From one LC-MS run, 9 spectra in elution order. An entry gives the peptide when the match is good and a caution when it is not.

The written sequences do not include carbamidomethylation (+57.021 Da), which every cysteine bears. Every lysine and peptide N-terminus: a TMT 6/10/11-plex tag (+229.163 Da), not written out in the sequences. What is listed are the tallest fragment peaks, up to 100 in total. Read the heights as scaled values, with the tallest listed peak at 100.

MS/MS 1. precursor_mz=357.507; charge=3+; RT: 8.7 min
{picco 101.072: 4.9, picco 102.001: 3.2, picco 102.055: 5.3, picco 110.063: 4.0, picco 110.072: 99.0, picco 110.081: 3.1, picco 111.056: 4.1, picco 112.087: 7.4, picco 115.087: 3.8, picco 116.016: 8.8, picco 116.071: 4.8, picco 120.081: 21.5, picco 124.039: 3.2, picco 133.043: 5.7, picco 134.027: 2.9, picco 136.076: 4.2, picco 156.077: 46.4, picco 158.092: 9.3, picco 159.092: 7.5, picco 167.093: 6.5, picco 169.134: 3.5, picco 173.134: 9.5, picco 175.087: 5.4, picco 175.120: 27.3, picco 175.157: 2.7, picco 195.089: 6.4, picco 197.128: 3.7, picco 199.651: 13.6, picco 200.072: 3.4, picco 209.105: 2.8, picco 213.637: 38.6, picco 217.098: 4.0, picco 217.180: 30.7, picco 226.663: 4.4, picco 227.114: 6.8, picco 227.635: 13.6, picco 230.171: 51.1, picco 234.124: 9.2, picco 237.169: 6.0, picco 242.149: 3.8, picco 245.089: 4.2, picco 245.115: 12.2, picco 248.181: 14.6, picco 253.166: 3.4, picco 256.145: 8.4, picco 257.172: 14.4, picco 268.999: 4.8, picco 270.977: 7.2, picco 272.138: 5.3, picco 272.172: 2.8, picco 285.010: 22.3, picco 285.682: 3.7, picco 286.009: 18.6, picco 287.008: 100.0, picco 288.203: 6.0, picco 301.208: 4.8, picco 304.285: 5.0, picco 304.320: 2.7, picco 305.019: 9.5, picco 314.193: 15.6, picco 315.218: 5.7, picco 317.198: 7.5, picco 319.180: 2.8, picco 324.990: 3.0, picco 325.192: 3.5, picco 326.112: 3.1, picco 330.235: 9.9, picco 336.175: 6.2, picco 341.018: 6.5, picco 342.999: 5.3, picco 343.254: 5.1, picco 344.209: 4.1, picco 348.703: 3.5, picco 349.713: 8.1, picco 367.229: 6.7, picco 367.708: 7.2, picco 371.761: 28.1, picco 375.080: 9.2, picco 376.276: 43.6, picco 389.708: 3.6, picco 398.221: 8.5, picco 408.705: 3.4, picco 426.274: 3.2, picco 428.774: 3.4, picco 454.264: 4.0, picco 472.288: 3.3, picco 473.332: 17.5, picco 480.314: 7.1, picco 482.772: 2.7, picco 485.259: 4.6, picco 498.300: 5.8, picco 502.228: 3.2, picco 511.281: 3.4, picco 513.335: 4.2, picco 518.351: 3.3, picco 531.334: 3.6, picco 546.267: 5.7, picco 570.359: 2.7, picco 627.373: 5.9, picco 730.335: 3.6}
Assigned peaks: no ion series assigned
Putative IDs: unidentified

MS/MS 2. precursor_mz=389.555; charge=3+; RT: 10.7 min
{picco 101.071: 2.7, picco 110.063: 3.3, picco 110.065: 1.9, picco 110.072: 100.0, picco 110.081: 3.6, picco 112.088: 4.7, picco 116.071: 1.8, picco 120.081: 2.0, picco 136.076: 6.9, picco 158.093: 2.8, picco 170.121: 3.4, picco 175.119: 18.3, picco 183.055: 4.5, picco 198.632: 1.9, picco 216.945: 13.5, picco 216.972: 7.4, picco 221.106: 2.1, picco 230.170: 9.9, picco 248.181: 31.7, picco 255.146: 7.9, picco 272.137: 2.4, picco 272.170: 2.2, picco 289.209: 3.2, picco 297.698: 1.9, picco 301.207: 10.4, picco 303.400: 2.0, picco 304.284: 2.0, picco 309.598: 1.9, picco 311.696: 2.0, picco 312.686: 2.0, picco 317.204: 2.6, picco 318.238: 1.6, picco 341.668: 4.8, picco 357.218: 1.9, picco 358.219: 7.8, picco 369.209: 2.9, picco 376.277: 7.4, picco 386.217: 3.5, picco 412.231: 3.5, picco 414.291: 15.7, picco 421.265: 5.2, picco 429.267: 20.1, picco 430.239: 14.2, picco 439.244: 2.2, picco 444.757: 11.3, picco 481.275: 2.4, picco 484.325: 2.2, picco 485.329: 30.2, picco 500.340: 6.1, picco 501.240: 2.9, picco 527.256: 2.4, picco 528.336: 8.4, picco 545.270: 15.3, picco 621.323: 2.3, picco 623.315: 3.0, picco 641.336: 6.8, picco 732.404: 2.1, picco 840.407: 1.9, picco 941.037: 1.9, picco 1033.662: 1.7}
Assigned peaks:
- 175.119: y1 +R
- 272.170: y2 +P
- 430.239: y4 +GT
- 545.270: y5 +N[Deamidated]
- 341.668: y6(2+) +H
- 301.207: b1 +A
- 414.291: b2 +L
- 485.329: b3 +A
- 311.696: b4(2+) +H
- 369.209: b5(2+) +N[Deamidated]
- 158.093: y1-NH3
- 255.146: y2-NH3
- 412.231: y4-H2O
- 527.256: y5-H2O
- 439.244: b7-H2O(2+)
- 110.072: immonium H
- 112.088: immonium R-NH3
- 230.170: whole tag
Putative IDs: {"ALAHN[Deamidated]GTPR": "99%"}
Intensity explained: 55%
Species: Rattus norvegicus

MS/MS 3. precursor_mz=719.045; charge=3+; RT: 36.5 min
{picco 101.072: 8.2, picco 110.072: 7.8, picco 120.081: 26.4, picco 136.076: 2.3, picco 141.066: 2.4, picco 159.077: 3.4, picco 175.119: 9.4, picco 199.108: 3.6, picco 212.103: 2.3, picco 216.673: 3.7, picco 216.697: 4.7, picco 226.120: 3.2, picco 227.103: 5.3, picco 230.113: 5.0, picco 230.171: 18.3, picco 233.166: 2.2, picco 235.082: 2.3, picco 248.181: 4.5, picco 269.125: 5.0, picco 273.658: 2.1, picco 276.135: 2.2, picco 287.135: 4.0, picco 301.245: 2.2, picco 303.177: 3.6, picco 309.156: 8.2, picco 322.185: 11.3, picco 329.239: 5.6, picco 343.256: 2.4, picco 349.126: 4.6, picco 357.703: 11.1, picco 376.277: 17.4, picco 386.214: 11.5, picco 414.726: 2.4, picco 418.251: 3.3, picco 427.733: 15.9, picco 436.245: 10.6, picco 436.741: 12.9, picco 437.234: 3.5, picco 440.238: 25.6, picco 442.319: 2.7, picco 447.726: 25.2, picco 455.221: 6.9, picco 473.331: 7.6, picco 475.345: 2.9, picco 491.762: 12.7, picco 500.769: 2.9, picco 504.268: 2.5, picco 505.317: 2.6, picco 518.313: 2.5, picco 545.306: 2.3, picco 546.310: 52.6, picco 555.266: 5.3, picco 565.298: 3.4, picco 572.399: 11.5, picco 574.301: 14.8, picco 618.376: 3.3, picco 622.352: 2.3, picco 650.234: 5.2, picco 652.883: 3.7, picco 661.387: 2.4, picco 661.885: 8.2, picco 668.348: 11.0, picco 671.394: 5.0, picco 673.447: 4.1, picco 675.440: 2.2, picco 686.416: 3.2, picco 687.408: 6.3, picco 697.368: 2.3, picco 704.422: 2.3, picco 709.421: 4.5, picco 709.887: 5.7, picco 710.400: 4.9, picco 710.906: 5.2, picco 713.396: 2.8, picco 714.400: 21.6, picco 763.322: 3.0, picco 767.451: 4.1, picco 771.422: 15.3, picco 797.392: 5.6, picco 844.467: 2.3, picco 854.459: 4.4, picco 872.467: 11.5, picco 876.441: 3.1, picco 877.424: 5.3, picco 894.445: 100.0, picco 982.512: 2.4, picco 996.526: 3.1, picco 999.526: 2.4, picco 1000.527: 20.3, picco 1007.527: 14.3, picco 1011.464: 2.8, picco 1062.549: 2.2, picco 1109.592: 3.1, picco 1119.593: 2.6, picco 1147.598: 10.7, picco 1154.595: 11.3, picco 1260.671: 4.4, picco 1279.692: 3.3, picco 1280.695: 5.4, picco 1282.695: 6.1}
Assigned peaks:
- 175.119: y1 +R
- 303.177: y2 +Q
- 440.238: y3 +H
- 555.266: y4 +D
- 668.348: y5 +L
- 797.392: y6 +E
- 894.445: y7 +P
- 447.726: y7(2+)
- 1007.527: y8 +L
- 504.268: y8(2+)
- 1154.595: y9 +F
- 418.251: b2 +ST
- 546.310: b3 +Q
- 714.400: b5 +PA
- 771.422: b6 +G
- 872.467: b7 +T
- 1000.527: b8 +Q
- 1147.598: b9 +F
- 1260.671: b10 +L
- 876.441: y7-H2O
- 877.424: y7-NH3
- 697.368: b5-NH3
- 854.459: b7-H2O
- 982.512: b8-H2O
- 518.313: a3
- 141.066: int. GT-H2O
- 159.077: int. GT
- 199.108: int. PE-CO
- 212.103: int. TQ-H2O
- 226.120: int. QP
- 227.103: int. PE
- 230.113: int. TQ
- 269.125: int. GTQ-H2O
- 276.135: int. QF
- 287.135: int. GTQ
- 101.072: immonium Q
- 110.072: immonium H
- 120.081: immonium F
- 230.171: whole tag
Putative IDs: {"STQPAGTQFLPELDHQR via the M+1 peak": "99%"}
Intensity explained: 59%

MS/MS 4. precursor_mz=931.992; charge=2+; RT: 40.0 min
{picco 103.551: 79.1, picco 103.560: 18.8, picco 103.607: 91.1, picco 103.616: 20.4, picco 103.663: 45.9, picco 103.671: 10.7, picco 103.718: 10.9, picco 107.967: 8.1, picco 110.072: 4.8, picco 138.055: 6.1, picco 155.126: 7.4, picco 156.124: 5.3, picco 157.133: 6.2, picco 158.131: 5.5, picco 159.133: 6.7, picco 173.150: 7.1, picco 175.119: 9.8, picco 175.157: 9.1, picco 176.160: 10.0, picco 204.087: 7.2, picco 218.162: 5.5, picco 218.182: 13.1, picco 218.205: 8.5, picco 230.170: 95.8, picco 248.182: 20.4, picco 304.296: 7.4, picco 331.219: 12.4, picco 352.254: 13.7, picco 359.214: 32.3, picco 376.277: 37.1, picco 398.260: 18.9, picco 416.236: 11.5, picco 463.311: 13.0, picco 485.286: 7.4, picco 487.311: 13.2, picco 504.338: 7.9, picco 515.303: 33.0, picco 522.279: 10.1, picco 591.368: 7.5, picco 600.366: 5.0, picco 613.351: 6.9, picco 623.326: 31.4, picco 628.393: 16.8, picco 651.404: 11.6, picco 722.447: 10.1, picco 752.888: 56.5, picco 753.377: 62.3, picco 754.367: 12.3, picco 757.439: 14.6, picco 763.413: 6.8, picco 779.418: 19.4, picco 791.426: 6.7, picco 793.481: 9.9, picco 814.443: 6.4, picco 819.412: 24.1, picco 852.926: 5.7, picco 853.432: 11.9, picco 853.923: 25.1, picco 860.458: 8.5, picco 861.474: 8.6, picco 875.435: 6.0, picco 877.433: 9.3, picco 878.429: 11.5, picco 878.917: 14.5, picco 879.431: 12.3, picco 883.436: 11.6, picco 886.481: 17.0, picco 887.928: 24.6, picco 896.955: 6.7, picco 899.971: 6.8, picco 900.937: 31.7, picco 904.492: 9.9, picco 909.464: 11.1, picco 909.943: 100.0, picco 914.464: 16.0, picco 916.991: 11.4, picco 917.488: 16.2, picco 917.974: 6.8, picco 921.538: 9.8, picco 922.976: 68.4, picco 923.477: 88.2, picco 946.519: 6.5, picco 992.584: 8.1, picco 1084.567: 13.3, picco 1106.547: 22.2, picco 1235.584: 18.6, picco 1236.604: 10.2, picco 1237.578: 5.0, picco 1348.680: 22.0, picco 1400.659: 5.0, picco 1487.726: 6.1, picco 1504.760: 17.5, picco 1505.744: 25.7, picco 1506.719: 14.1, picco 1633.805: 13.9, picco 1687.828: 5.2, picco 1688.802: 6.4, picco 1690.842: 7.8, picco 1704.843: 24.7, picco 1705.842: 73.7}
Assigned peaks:
- 376.277: y1 +K
- 463.311: y2 +S
- 591.368: y3 +Q
- 1084.567: y7
- 1235.584: y8 +E[Cation:Na]
- 1348.680: y9 +I
- 1504.760: y11 +GV
- 752.888: y11(2+)
- 359.214: b1 +E
- 416.236: b2 +G
- 515.303: b3 +V
- 628.393: b4 +I
- 779.418: b5 +E[Cation:Na]
- 1400.659: b10
- 331.219: a1
- 487.311: a3
- 922.976: precursor-H2O(2+)
- 923.477: precursor-NH3(2+)
- 230.170: whole tag
Putative IDs: {"EGVIECSFVQSK and a sodium ion in place of a proton (+21.982 Da), position not fixed by the fragments": "90%"}

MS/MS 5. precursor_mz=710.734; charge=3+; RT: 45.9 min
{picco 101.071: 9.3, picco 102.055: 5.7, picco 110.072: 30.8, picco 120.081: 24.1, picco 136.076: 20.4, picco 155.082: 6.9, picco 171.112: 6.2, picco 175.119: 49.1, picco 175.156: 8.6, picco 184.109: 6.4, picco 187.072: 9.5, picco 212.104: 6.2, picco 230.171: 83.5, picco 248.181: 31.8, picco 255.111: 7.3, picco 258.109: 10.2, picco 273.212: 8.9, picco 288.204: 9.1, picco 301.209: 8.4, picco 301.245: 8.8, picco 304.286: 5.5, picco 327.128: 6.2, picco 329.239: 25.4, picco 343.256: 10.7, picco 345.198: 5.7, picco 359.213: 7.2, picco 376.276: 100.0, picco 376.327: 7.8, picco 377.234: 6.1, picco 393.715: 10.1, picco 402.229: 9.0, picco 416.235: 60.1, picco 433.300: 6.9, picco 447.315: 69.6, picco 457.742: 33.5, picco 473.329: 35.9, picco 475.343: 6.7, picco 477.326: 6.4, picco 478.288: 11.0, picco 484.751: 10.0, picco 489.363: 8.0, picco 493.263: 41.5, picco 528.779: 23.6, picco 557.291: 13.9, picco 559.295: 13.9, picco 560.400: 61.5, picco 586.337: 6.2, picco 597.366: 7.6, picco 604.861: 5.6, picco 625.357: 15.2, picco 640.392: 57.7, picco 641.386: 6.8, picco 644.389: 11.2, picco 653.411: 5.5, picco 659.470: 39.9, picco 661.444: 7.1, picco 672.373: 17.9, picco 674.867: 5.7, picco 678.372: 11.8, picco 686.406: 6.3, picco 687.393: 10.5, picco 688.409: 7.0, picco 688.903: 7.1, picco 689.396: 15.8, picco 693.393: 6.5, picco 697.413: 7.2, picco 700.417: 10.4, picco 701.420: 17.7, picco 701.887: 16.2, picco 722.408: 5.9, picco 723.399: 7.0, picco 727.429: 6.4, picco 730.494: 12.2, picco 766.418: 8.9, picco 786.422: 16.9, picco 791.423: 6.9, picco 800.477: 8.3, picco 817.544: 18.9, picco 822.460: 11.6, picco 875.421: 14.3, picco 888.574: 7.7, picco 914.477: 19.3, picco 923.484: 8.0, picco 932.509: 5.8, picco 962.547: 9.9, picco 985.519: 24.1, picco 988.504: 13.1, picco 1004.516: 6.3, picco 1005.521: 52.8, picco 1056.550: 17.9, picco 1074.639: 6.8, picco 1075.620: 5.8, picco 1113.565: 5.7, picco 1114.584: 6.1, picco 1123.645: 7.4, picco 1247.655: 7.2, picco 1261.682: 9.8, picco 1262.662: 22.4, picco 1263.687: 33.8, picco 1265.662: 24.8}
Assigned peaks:
- 376.276: y1 +K
- 447.315: y2 +A
- 560.400: y3 +L
- 659.470: y4 +V
- 730.494: y5 +A
- 817.544: y6 +S
- 888.574: y7 +A
- 1074.639: y9 +GE
- 301.209: b1 +A
- 559.295: b3 +EQ[Deamidated]
- 672.373: b4 +I
- 786.422: b5 +N
- 914.477: b6 +Q
- 985.519: b7 +A
- 1056.550: b8 +A
- 1113.565: b9 +G
- 273.212: a1
- 258.109: int. AGE
- 101.071: immonium Q
- 102.055: immonium E
- 230.171: whole tag
Putative IDs: {"AEQ[Deamidated]INQAAGEASAVLAK": "98%"}
Intensity explained: 34%
Species: Rattus norvegicus

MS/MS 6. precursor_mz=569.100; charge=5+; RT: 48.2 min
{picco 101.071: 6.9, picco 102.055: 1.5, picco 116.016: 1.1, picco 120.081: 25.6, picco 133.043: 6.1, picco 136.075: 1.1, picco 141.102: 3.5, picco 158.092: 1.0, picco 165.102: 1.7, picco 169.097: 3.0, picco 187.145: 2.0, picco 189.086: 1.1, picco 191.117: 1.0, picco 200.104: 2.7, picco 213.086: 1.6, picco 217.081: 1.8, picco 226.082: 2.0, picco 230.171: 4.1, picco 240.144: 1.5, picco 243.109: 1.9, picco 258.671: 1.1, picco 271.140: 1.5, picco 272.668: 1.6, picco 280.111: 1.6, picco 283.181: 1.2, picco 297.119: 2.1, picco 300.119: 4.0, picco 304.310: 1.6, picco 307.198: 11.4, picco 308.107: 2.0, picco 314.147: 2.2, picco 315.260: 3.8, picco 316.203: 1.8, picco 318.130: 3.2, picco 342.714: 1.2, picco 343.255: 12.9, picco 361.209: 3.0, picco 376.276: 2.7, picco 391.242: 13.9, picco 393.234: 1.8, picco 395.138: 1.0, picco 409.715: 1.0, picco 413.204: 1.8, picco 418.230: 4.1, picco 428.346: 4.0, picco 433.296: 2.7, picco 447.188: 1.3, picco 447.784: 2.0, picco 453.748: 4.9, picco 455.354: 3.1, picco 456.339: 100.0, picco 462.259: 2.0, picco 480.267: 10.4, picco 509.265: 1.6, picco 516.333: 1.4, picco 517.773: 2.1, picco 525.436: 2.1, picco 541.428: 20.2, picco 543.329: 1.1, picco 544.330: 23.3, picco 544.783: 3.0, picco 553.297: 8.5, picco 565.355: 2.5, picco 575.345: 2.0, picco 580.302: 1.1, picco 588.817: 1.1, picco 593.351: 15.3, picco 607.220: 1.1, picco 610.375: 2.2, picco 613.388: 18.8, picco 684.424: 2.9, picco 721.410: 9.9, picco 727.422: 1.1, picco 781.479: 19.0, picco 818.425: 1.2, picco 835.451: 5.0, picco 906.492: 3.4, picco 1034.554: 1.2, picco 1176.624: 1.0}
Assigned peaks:
- 376.276: y1 +K
- 433.296: y2 +G
- 516.333: y3 +T[Dehydrated]
- 258.671: y3(2+)
- 613.388: y4 +P
- 307.198: y4(2+)
- 684.424: y5 +A
- 342.714: y5(2+)
- 781.479: y6 +P
- 391.242: y6(2+)
- 447.784: y7(2+) +I
- 393.234: b1 +Y
- 480.267: b2 +S
- 593.351: b3 +I
- 721.410: b4 +Q
- 835.451: b5 +N
- 906.492: b6 +A
- 1034.554: b7 +Q
- 1176.624: b9 +AA
- 462.259: b2-H2O
- 575.345: b3-H2O
- 818.425: b5-NH3
- 565.355: a3
- 271.140: int. AQA
- 300.119: int. SET-H2O
- 314.147: int. QNA
- 318.130: int. SET
- 395.138: int. CFS
- 101.071: immonium Q
- 102.055: immonium E
- 120.081: immonium F
- 133.043: immonium C(cam)
- 136.075: immonium Y
- 230.171: whole tag
Putative IDs: {"YSIQNAQAAFCFSETIPAPT[Dehydrated]GK": "90%"}
Intensity explained: 44%
Species: Rattus norvegicus

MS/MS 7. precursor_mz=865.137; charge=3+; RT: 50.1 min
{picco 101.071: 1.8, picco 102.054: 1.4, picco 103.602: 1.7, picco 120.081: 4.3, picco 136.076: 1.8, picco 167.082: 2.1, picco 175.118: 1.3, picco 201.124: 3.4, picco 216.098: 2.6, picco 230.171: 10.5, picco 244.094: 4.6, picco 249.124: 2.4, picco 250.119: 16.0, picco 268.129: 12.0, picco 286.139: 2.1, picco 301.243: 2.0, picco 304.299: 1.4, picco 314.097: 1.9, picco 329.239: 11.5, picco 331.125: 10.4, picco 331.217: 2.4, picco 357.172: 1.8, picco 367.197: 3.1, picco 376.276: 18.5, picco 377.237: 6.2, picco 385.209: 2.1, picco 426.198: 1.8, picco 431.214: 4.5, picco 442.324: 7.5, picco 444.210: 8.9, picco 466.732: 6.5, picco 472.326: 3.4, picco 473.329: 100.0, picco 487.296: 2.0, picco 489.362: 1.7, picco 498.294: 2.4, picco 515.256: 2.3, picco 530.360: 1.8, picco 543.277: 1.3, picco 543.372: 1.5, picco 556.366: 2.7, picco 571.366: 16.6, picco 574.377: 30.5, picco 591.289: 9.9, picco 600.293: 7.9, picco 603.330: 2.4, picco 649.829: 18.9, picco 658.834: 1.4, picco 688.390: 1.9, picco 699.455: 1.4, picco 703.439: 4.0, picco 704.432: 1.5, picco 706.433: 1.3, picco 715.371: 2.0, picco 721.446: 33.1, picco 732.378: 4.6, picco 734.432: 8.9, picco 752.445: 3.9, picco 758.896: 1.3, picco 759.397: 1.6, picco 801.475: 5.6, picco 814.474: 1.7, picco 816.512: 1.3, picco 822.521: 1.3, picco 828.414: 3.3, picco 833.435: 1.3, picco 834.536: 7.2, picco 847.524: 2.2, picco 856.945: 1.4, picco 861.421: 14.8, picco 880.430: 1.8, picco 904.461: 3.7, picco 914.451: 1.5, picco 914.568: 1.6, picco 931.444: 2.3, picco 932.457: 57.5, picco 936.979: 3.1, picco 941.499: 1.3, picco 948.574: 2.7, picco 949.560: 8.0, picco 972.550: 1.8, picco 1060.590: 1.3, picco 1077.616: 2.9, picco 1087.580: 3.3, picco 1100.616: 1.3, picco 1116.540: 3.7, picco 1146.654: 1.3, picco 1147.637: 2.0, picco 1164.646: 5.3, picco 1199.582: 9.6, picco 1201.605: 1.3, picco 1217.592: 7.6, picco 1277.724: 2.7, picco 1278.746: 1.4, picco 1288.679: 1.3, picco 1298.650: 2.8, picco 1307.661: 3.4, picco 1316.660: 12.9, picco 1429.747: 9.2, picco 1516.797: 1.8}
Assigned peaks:
- 376.276: y1 +K
- 473.329: y2 +P
- 574.377: y3 +T
- 721.446: y4 +F
- 834.536: y5 +L
- 949.560: y6 +N[Deamidated]
- 1077.616: y7 +Q
- 1164.646: y8 +S
- 1277.724: y9 +L
- 377.237: b1 +F
- 603.330: b3 +PE
- 732.378: b4 +E
- 861.421: b5 +E
- 932.457: b6 +A
- 1116.540: b8 +PS
- 1217.592: b9 +T
- 1316.660: b10 +V
- 1429.747: b11 +L
- 556.366: y3-H2O
- 703.439: y4-H2O
- 816.512: y5-H2O
- 1060.590: y7-NH3
- 914.451: b6-H2O
- 1199.582: b9-H2O
- 1298.650: b10-H2O
- 904.461: a6
- 201.124: int. TV
- 216.098: int. SQ
- 244.094: int. QN[Deamidated]
- 249.124: int. FT
- 268.129: int. PST-H2O
- 286.139: int. PST
- 331.125: int. SQN[Deamidated]
- 385.209: int. PSTV
- 444.210: int. LSQN[Deamidated]
- 498.294: int. PSTVL
- 101.071: immonium Q
- 102.054: immonium E
- 120.081: immonium F
- 230.171: whole tag
Putative IDs: {"FPEEEAPSTVLSQN[Deamidated]LFTPK": "95%"}
Intensity explained: 67%
Species: Rattus norvegicus

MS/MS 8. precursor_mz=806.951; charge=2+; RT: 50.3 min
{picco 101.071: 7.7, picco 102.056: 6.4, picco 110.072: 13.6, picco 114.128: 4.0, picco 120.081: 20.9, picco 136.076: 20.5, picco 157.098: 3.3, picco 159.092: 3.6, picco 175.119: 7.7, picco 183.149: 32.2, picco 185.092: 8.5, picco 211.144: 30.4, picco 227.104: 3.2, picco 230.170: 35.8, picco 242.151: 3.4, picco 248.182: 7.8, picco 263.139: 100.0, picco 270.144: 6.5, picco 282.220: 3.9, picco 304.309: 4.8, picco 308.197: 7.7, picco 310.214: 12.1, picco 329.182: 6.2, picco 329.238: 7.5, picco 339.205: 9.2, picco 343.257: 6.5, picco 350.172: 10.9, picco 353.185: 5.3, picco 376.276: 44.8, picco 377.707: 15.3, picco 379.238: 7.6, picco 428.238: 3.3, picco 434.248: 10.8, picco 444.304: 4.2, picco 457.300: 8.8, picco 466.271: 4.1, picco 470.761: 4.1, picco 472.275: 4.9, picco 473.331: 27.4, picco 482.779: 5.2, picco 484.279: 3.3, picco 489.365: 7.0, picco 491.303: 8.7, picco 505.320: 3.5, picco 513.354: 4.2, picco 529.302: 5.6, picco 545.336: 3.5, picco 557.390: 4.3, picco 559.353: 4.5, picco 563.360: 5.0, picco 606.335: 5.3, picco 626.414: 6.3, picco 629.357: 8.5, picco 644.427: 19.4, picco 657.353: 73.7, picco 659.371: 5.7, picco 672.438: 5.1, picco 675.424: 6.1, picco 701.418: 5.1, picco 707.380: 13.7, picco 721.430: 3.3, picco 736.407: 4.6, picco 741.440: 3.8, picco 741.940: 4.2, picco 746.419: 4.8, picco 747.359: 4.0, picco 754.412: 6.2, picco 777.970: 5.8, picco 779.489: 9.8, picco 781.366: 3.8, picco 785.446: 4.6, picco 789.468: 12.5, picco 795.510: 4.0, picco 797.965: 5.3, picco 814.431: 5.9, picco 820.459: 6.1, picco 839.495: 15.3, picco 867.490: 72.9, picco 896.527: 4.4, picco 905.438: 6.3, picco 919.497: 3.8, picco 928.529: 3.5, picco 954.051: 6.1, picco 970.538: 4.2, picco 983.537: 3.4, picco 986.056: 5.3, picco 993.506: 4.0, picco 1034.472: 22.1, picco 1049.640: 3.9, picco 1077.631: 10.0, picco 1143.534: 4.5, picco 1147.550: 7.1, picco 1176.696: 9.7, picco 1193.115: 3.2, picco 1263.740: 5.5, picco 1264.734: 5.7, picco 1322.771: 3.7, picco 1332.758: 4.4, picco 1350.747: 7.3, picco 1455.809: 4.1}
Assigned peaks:
- 263.139: y2 +PF
- 350.172: y3 +S
- 746.419: y7
- 472.275: b4
- 529.302: b5 +G
- 657.353: b6 +Q
- 754.412: b7 +P
- 867.490: b8 +L
- 1077.631: b10 +PL
- 1176.696: b11 +V
- 1263.740: b12 +S
- 1350.747: b13 +S
- 736.407: b7-H2O
- 1332.758: b13-H2O
- 629.357: a6
- 839.495: a8
- 1049.640: a10
- 1322.771: a13
- 308.197: int. PLP
- 310.214: int. PLV
- 339.205: int. QPL
- 484.279: int. PLVSS
- 101.071: immonium Q
- 120.081: immonium F
- 230.170: whole tag
- 1264.734: b12 13C
Putative IDs: {"GGGAGQPLPLVSSPF": "99%"}
Intensity explained: 44%
Specificity: one end was not made by the enzyme

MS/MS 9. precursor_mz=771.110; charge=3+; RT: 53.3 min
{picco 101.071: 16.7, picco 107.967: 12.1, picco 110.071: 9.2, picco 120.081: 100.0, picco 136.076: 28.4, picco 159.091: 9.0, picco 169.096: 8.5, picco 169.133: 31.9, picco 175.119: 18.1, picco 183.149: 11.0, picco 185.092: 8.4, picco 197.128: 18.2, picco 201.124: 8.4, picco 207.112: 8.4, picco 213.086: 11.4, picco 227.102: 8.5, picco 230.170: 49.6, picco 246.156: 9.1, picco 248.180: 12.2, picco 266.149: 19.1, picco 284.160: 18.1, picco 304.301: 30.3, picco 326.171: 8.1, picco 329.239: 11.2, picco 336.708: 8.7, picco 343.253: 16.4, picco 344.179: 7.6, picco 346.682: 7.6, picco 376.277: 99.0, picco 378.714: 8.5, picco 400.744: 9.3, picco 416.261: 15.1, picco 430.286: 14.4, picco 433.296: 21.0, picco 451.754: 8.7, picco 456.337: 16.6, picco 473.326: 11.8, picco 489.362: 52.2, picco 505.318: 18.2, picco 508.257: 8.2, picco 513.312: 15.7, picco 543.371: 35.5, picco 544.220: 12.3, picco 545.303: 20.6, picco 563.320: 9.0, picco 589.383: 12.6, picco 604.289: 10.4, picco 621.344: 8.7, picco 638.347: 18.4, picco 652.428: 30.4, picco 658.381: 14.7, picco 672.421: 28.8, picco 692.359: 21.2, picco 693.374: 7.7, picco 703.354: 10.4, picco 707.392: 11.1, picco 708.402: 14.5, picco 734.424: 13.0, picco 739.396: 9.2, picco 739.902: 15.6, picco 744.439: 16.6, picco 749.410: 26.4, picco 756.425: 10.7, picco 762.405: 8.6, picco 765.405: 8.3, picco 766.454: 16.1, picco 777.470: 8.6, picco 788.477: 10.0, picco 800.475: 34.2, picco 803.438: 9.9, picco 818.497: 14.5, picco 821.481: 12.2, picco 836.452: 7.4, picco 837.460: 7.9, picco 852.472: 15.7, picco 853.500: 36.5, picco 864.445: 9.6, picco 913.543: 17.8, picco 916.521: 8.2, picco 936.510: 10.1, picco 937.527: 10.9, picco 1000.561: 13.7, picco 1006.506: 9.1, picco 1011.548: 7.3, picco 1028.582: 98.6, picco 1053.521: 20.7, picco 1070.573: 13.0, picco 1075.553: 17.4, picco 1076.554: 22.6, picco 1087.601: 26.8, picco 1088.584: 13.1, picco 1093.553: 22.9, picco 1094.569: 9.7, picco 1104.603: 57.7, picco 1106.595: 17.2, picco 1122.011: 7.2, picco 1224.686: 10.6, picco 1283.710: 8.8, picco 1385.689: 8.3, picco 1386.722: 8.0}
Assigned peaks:
- 376.277: y1 +K
- 489.362: y2 +L
- 652.428: y3 +Y
- 766.454: y4 +N
- 853.500: y5 +S
- 1000.561: y6 +F
- 1087.601: y7 +S
- 1283.710: y9 +PV
- 756.425: y11(2+) +LD
- 430.286: b2 +SI
- 543.371: b3 +I
- 672.421: b4 +E
- 800.475: b5 +Q
- 913.543: b6 +L
- 1028.582: b7 +D
- 1224.686: b9 +PV
- 1070.573: y7-NH3
- 1011.548: b7-NH3
- 266.149: int. PVS-H2O
- 284.160: int. PVS
- 326.171: int. LDP
- 101.071: immonium Q
- 120.081: immonium F
- 136.076: immonium Y
- 230.170: whole tag
Putative IDs: {"SIIEQLDPVSFSNYLK": "90%"}
Intensity explained: 44%
Specificity: one end was not made by the enzyme

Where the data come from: Organism(s): Rattus norvegicus. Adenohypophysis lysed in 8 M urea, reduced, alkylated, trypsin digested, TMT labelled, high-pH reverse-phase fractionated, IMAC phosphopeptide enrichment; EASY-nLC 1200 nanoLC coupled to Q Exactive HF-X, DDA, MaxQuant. The sample: material: adenohypophysis; multiplexed conditions: negative control and GnRH (gonadorelin) treated. The sample was digested using trypsin. For these spectra the fragmentation method was HCD.